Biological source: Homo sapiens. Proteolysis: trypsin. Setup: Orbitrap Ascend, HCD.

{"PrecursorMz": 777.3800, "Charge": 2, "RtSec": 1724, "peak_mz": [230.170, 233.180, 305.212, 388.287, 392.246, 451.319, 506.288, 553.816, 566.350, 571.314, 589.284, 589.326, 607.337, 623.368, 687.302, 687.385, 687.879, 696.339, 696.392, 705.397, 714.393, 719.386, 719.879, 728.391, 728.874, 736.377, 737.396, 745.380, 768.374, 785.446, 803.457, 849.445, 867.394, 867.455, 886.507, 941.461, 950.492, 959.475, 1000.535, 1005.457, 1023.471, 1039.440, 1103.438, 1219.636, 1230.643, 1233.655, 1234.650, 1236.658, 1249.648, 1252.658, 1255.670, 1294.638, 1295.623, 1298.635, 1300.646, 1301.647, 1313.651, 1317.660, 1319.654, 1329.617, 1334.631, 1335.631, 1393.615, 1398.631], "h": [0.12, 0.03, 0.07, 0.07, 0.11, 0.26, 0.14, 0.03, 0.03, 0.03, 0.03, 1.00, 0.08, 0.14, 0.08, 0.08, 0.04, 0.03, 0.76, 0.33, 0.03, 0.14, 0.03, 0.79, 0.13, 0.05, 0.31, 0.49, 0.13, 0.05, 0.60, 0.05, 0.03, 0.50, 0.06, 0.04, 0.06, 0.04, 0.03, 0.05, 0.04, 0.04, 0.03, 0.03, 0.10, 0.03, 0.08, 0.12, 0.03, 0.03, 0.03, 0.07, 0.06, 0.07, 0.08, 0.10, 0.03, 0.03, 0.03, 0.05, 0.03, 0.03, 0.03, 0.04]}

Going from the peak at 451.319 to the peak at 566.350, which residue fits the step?
The observed gap, 115.031, agrees with the residue mass of aspartate (D), 115.027.

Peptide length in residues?
8 residues.

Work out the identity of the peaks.
451.319 is y1 | 566.350 is y2 | 623.368 is y3 | 867.455 is y5 | 392.246 is b1 | 506.288 is b2 | 687.302 is b3 | 1103.438 is b7 | 803.457 is y5-CH4SO | 849.445 is y5-H2O | 950.492 is y6-H3PO4 | 589.326 is b3-H3PO4 | 867.394 is b5-CH4SO | 1005.457 is b7-H3PO4 | 1039.440 is b7-CH4SO | 728.391 is p-H3PO4++ | 745.380 is p-CH4SO++ | 768.374 is p-H2O++ | 305.212 is whole tag

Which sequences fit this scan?
[TMTpro]-SNT[Phospho]PM[Oxidation]GDK[TMTpro] - high

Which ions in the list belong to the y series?
y1, y2, y3 and y5.

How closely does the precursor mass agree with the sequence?
Calculated m/z 777.3800 implies an error of +0.1 ppm.

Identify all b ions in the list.
b1, b2, b3 and b7.